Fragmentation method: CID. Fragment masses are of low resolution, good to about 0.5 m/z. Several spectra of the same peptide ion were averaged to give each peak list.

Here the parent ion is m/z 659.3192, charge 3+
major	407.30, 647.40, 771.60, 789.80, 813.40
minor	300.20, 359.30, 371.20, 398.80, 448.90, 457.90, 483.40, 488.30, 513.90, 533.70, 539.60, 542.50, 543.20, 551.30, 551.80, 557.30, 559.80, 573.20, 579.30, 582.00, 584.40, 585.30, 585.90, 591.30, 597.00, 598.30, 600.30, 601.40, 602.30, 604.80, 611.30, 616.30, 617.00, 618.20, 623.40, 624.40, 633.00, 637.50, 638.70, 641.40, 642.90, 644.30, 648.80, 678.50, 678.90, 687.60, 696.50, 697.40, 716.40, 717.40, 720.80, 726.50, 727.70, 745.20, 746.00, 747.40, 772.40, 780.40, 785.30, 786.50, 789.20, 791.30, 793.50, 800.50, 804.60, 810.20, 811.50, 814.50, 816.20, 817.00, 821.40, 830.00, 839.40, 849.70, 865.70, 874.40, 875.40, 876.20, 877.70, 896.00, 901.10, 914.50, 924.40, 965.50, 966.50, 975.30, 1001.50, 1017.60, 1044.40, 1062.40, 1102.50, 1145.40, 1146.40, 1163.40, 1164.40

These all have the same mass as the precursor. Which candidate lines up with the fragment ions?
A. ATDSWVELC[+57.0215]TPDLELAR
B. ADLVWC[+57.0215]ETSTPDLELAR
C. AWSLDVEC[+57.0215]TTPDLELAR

Result: B, ADLVWC[+57.0215]ETSTPDLELAR.

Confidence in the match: very strong, 99%
Marked peaks: {"y7": 813.40, "y7^2+": 407.30, "y13^2+": 789.80, "b10-H2O^2+": 573.20, "y12^2+": 696.50, "b5": 585.30, "b6 or b13^2+": 745.20, "y7 M+1": 814.50, "y11^2+": 616.30, "y10^2+": 551.80, "y13-H2O^2+": 780.40, "b10": 1163.40, "b7": 874.40, "y6": 716.40, "y5": 601.40, "b7 M+1": 875.40, "b3": 300.20, "b10 M+1": 1164.40, "y3": 359.30, "y8": 914.50, "b9": 1062.40, "y6 M+1": 717.40, "y10": 1102.50, "y9": 1001.50, "y5 M+1": 602.30}